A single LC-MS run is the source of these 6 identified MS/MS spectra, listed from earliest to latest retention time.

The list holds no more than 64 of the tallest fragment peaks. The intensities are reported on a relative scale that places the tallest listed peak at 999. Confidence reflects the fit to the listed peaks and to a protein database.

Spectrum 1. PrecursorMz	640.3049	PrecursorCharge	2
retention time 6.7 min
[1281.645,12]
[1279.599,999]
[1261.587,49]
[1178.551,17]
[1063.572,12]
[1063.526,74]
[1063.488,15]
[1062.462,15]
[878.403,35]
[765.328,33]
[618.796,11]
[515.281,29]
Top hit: TDGKISEESDAK
Confidence: very likely, 90%
Modified residues: none; Calculated mass: 1278.5939 Da; From protein: ATP synthase F(1) complex subunit alpha, mitochondrial (ATP5F1A, P19483); Protein's organism: Bos taurus
Fragment ions: {"1279.599": "precursor", "1063.526": "y10", "878.403": "y8", "765.328": "y7", "515.281": "b5", "1178.551": "y11", "1062.462": "b10"}

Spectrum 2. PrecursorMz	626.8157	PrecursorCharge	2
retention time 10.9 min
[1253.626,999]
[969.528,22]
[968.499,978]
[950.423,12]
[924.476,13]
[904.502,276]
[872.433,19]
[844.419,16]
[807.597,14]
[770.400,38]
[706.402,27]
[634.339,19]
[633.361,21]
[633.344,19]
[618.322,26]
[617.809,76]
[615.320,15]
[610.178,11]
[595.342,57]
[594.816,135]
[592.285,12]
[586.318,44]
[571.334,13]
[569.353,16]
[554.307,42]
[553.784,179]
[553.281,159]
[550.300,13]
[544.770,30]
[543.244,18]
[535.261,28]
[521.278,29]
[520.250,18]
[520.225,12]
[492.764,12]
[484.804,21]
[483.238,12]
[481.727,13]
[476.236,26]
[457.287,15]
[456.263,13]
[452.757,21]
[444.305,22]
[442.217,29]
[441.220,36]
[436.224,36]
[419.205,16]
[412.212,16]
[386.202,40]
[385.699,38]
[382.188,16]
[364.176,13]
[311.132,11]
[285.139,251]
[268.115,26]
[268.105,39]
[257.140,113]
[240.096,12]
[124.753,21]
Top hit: FHPTHLTM[+15.9949]PR
Confidence: near certain, 99%
Modified residues: oxidation on M8; Calculated mass: 1251.6183 Da
Fragment ions: {"968.499": "y8", "904.502": "y8-CH4SO", "285.139": "b2", "553.784": "y9^2+ iso1", "553.281": "y9^2+", "594.816": "precursor-CH4SO^2+", "257.140": "a2", "617.809": "precursor-H2O^2+", "770.400": "y6", "385.699": "y6^2+", "436.224": "y7^2+", "544.770": "y9-NH3^2+", "706.402": "y6-CH4SO", "476.236": "y8-NH3^2+", "633.344": "y5", "520.250": "y4", "419.205": "y3", "382.188": "b3", "615.320": "y5-H2O", "550.300": "PTHLT internal", "364.176": "b3-H2O", "483.238": "b4"}

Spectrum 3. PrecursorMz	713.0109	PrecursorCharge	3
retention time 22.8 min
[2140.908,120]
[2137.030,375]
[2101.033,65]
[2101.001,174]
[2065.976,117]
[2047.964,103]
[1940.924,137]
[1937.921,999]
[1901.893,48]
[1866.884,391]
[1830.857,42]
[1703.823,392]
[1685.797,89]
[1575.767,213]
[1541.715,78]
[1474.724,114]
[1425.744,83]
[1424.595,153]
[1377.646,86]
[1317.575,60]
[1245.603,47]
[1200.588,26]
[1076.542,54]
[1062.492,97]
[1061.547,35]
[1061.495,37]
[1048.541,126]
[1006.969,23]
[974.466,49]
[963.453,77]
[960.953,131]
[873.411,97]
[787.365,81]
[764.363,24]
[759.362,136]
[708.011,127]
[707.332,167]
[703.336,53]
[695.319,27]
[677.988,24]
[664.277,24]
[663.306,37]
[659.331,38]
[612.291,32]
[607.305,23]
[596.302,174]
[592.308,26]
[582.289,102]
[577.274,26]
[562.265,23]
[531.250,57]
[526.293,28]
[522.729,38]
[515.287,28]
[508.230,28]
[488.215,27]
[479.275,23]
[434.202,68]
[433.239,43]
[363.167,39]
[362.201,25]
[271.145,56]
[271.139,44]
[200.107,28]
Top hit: AQAYQTGKDISTNYYASQK
Confidence: near certain, 99%
Modified residues: none; Calculated mass: 2136.0124 Da; From protein: Endoplasmin (HSP90B1, Q95M18); Protein's organism: Bos taurus
Fragment ions: {"1937.921": "y17", "1703.823": "y15", "1866.884": "y16", "2137.030": "precursor", "1575.767": "y14", "596.302": "y5", "707.332": "precursor-NH3^3+", "759.362": "y6", "960.953": "y17-NH3^2+", "1048.541": "a10", "2065.976": "y18", "1474.724": "y13", "2047.964": "y18-H2O", "582.289": "b11^2+", "873.411": "y7", "1685.797": "y15-H2O", "1541.715": "b14", "963.453": "b9", "434.202": "b4", "531.250": "y9^2+", "1076.542": "b10", "974.466": "y8", "271.139": "b3", "433.239": "y4", "363.167": "QAY internal", "522.729": "y9-NH3^2+", "663.306": "b6", "1061.495": "y9", "200.107": "b2", "362.201": "y3", "562.265": "b5"}

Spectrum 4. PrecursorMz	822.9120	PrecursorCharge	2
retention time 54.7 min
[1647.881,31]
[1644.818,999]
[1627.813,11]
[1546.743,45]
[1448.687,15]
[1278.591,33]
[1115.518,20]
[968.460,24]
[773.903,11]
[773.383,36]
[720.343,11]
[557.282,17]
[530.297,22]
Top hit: VPGLYFFTYHASSR
Confidence: very likely, 90%
Modified residues: none; Calculated mass: 1643.8096 Da; From protein: Complement C1q subcomponent subunit B (C1QB, Q2KIV9); Protein's organism: Bos taurus
Fragment ions: {"1644.818": "precursor", "773.383": "y13^2+", "1278.591": "y10", "968.460": "y8", "530.297": "b5", "1115.518": "y9", "557.282": "y5", "1448.687": "y12", "720.343": "y6"}

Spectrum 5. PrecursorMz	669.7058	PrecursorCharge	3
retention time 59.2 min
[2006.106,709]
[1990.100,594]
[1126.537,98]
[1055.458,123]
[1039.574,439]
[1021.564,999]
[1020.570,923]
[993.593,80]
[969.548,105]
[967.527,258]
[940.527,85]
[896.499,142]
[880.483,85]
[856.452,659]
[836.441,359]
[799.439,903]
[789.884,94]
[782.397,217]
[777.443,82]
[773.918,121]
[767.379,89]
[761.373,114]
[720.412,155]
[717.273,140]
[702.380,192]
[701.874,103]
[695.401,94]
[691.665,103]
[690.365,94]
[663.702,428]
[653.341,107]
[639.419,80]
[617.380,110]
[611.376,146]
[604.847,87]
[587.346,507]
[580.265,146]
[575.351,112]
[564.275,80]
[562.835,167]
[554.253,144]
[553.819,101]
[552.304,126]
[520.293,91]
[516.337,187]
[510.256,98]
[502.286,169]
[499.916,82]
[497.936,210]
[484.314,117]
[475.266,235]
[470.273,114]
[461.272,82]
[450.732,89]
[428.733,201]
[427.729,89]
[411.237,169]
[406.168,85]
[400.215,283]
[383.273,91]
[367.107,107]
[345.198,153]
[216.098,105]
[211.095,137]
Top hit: QSGAIIHFIALGPDAAQAVK
Confidence: very likely, 90%
Modified residues: none; Calculated mass: 2006.0949 Da; From protein: Calcium-activated chloride channel regulator 1 (CLCA4, Q3SYU0); Protein's organism: Bos taurus
Fragment ions: {"1021.564": "b10-NH3", "1020.570": "b10-H2O", "799.439": "y8", "856.452": "y9", "587.346": "y6", "663.702": "precursor-H2O^3+", "836.441": "b8-H2O", "400.215": "y8^2+", "967.527": "b9", "475.266": "b9-H2O^2+", "782.397": "y8-NH3", "428.733": "y9^2+", "702.380": "y7", "554.253": "PDAAQA internal", "896.499": "y18^2+", "552.304": "b6-H2O", "216.098": "b2", "969.548": "y10", "701.874": "b14-H2O^2+", "690.365": "b7-NH3", "427.729": "b8^2+", "604.847": "b12^2+"}

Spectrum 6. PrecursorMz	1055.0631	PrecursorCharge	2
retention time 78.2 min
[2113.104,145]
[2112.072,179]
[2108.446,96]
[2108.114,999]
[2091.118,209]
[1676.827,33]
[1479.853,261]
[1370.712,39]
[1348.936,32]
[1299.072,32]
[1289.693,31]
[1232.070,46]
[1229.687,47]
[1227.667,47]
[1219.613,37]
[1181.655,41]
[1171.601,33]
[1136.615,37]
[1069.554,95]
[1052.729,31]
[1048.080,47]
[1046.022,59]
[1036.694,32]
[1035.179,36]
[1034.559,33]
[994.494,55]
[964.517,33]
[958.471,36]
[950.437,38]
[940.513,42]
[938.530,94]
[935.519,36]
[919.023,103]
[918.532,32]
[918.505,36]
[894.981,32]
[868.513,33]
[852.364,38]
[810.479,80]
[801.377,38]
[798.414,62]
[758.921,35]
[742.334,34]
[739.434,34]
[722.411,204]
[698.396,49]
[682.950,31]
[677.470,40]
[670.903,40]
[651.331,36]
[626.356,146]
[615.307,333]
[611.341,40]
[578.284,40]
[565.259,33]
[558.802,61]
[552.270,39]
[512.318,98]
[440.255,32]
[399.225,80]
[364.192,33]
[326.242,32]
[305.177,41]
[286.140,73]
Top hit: DGLILNIAGATINDLPVDER
Confidence: very likely, 90%
Modified residues: none; Calculated mass: 2108.1113 Da; From protein: Polyunsaturated fatty acid lipoxygenase ALOX15 (ALOX15, P27479); Protein's organism: Bos taurus
Fragment ions: {"615.307": "y5", "722.411": "b7-NH3", "626.356": "b6", "938.530": "b10", "810.479": "b8", "399.225": "b4", "286.140": "b3", "1370.712": "y13", "739.434": "b7", "1171.601": "y10"}

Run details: The sample was prepared from Bos taurus. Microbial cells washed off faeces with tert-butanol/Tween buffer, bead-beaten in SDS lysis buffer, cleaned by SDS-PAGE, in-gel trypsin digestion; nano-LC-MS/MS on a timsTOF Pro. Recorded for this sample: material: feces; setting: rewilded free-ranging herd, forest and coastal foraging; extract: microbial cell protein, in-gel tryptic digest. The proteins underwent trypsin digestion. Instrument = timsTOF Pro.